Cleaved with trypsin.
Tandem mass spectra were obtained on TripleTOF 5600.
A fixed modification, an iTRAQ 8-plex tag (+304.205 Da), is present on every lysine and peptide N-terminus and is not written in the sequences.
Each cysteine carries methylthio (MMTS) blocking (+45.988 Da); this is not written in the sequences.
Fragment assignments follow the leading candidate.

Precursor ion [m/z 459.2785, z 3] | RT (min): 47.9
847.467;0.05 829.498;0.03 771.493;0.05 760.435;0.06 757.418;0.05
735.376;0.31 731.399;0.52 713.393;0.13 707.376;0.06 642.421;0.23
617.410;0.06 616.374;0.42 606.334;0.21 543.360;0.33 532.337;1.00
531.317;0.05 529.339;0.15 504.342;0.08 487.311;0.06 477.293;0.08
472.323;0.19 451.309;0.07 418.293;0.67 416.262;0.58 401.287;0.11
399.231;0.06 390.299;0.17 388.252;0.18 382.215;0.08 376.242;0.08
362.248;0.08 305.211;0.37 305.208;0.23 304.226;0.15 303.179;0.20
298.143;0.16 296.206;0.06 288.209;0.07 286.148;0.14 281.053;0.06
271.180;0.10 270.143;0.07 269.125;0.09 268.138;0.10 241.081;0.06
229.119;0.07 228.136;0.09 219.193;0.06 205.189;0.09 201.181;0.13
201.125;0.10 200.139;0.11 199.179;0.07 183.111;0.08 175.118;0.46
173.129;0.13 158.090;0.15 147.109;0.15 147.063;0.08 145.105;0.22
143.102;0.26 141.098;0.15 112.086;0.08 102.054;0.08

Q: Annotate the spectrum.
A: [(175.118, "y1 +R"), (303.179, "y2 +Q"), (416.262, "y3 +I"), (529.339, "y4 +I"), (616.374, "y5 +S"), (731.399, "y6 +D"), (418.293, "b1 +L"), (532.337, "b2 +N"), (760.435, "b4 +ID"), (847.467, "b5 +S"), (158.090, "y1-NH3"), (286.148, "y2-NH3"), (399.231, "y3-NH3"), (713.393, "y6-H2O"), (390.299, "a1"), (504.342, "a2"), (229.119, "int ID"), (112.086, "imm R-NH3"), (305.211, "tag ion")]

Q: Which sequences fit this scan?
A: LNIDSIIQR 99%

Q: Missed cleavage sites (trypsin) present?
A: No missed sites.